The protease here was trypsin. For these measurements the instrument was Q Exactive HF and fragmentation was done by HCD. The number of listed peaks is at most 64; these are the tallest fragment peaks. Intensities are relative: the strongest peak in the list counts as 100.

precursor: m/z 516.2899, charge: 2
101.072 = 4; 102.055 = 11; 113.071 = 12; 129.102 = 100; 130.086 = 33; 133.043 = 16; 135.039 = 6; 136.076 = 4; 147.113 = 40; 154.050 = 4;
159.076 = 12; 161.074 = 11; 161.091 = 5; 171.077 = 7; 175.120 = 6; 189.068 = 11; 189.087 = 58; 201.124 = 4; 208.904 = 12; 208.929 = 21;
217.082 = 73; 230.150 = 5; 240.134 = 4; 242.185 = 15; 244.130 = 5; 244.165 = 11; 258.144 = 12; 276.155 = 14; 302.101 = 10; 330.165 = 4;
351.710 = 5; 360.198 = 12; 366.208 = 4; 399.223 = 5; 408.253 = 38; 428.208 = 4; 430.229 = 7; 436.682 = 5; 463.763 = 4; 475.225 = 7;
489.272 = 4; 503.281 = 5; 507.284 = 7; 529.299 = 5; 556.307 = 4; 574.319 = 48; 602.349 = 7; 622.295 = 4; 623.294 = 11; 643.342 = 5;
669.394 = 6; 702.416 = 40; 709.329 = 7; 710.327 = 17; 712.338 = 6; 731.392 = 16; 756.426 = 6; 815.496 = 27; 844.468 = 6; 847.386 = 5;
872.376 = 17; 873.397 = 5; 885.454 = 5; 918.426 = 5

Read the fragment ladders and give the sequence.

With a charge of 2+, the precursor at m/z 516.2899 amounts to 1030.565 Da as a neutral molecule.

y ladder from the C-terminus, baseline water + proton = 19.018:
y1 147.113: +128.095 = K
y2 276.155: +129.042 = E
y4 503.281: +227.126 = a gap consistent with A + R, or L/I + N, or Q + V
y5 574.319: +71.038 = A
y6 702.416: +128.097 = K
y7 815.496: +113.080 = L/I
Last y ion to whole peptide (MH+): 216.08 = a gap consistent with D + T, or E + S

Starting from a proton (1.007), the b series reads from the N-terminus:
b2 217.082: +216.075 = a gap consistent with D + T, or E + S
b3 330.165: +113.083 = L/I
b5 529.299: +199.134 = a gap consistent with A + K
b6 643.342: +114.043 = N
b7 756.426: +113.084 = L/I
Difference between MH+ less water and the last b ion: 257.14 = a gap consistent with A + W, or E + K, or R + T

Result: [gap 216.075]LKANLEK, incomplete where a mass is shown. Any L could be I.

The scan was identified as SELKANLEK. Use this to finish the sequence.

- SE: calculated 216.075, observed 216.075
Peptide mass: 1030.566 Da (calculated).

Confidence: 0.99
Matched peaks:
m/z 129.102: y1-18
m/z 217.082: b2
m/z 189.087: a2
m/z 574.319: y5
m/z 702.416: y6
m/z 147.113: y1
m/z 408.253: y7^2+
m/z 130.086: y1-17
m/z 815.496: y7
m/z 242.185: LK internal
m/z 276.155: y2
m/z 258.144: y2-18
m/z 102.055: imm(E)
m/z 507.284: precursor-18^2+
m/z 756.426: b7
m/z 643.342: b6
m/z 529.299: b5
m/z 351.710: y6^2+
m/z 503.281: y4
m/z 330.165: b3
m/z 556.307: y5-18
m/z 463.763: y8-18^2+